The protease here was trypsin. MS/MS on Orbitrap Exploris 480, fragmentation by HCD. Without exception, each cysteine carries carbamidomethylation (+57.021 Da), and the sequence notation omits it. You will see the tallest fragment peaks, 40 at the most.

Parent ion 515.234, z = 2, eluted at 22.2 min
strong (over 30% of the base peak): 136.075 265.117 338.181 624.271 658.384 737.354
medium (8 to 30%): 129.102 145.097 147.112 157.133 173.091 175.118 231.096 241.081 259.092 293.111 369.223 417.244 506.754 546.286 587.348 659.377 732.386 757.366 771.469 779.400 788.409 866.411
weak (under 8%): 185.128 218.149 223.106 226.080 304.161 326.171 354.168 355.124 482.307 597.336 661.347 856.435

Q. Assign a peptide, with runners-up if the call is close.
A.
1. YELGNDYR (prob. 98%)

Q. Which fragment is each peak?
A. y1 at 175.12 | y2 at 338.18 | y5 at 624.27 | y6 at 737.35 | b2 at 293.11 | a2 at 265.12 | imm Y at 136.08

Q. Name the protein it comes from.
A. Glyoxalase 1 (glod-4, Q09253), residues 79 to 86.

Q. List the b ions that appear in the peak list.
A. b2.